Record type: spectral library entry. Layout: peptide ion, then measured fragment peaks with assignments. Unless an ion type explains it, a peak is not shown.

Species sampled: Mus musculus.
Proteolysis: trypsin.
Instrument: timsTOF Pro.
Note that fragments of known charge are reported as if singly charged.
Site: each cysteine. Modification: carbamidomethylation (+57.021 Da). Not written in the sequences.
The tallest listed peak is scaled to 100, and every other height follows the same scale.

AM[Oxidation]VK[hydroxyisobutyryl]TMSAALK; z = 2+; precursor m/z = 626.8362
517.800 5 y(9)(2+)
532.279 5 b(4)
721.392 23 y(7)
851.406 4 b(7)
918.499 2 y(8)-NH3
935.530 11 y(8)
993.475 2 b(9)
1016.577 2 y(9)-H2O
1034.596 13 y(9)
1252.667 100 precursor
Certainty: probable

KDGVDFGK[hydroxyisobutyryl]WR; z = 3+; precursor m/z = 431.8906
227.102 1 b(2)-NH3
273.154 2 a(3)
288.166 3 y(3)(2+)
361.198 52 y(2)
372.221 2 a(4)
390.215 3 y(5)(2+)
400.220 14 b(4)
467.235 2 b(8)(2+)
487.247 3 a(5)
497.231 3 b(5)-H2O
498.219 5 b(5)-NH3
515.245 100 b(5)
551.270 1 b(9)-H2O(2+)
557.317 8 y(3)-H2O
575.328 52 y(3)
614.336 6 y(4)-H2O
632.353 10 y(4)
662.311 21 b(6)
691.341 4 a(7)
701.320 5 b(7)-H2O
719.341 19 b(7)
779.417 19 y(5)
894.445 7 y(6)
916.452 3 b(8)-NH3
933.467 10 b(8)
Certainty: probable

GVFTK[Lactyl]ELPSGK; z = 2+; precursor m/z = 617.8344
304.162 1 b(3)
387.203 3 b(4)-H2O
388.215 27 y(4)
405.209 7 b(4)
415.232 1 b(7)-H2O(2+)
501.299 6 y(5)
605.333 5 b(5)
608.830 12 precursor-H2O(2+)
609.329 13 precursor-NH3(2+)
630.344 19 y(6)
716.362 5 b(6)-H2O
734.376 4 b(6)
829.440 3 b(7)-H2O
830.460 23 y(7)
847.452 21 b(7)
913.497 3 y(8)-H2O
931.503 32 y(8)
944.509 1 b(8)
1078.579 38 y(9)
1234.660 100 precursor
Certainty: probable